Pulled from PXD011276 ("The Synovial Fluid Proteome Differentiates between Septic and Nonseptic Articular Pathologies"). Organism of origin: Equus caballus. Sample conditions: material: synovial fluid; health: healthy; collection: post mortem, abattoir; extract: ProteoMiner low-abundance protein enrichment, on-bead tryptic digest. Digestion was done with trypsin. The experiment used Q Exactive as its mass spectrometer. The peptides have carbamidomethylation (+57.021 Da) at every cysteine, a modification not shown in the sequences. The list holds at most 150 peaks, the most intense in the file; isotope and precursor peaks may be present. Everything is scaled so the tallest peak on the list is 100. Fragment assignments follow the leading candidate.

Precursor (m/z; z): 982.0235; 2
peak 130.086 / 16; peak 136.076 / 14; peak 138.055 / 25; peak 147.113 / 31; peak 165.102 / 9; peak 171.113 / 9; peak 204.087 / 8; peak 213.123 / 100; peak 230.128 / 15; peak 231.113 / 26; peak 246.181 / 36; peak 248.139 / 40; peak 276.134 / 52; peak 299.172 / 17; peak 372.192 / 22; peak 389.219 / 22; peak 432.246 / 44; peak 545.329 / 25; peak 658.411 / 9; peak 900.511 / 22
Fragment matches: 147.113 = y1 +K, 246.181 = y2 +V, 432.246 = y4 +GE, 545.329 = y5 +L, 658.411 = y6 +L, 900.511 = y8 +NQ, 276.134 = b2 +QF, 389.219 = b3 +L, 130.086 = y1-NH3, 372.192 = b3-NH3, 248.139 = a2, 171.113 = LG internal, 299.172 = LGQ internal
Candidate: QFLGQM(+15.99)TQLNQLLGEVK (very high, 99%)
Elemental formula: C86H143N23O27S
Calculated mass: 1962.0244 Da
Matched intensity: 64%
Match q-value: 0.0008